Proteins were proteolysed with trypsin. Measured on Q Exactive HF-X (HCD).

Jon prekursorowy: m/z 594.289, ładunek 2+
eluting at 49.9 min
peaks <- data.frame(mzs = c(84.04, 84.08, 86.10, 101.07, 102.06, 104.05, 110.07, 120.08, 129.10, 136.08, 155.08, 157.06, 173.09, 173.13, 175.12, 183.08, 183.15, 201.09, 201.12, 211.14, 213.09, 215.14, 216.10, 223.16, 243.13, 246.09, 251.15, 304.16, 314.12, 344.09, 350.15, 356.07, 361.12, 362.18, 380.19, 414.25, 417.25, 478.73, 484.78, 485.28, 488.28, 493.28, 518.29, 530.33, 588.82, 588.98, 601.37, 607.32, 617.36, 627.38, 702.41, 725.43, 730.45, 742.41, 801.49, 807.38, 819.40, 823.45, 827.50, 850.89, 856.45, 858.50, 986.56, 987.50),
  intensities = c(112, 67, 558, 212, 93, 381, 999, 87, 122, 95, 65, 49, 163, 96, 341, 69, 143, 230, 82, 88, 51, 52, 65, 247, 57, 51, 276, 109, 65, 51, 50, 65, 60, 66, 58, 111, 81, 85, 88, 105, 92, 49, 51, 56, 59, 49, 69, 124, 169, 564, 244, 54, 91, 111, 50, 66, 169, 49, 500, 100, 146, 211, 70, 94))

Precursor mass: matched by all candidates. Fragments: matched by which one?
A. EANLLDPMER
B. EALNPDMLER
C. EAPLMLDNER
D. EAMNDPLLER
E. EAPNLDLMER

Option D: EAMNDPLLER.

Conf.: confident
Peak labels:
mz,ion
84.04,immonium E-H2O
86.10,immonium L/I
102.06,a1
104.05,immonium M
173.09,a2
175.12,y1
183.08,b2-H2O
201.09,b2
304.16,y2
314.12,b3-H2O
361.12,int(MND)
417.25,y3
530.33,y4
627.38,y5
742.41,y6
856.45,y7
987.50,y8
Probably co-isolated: HLEINPDHPIVETLR/3 at m/z 594.99, with b2 251.15, b3 380.19, b4 493.28, y4 518.29, b5 607.32, y5 617.36, y6 730.45, b7 819.40, y7 827.50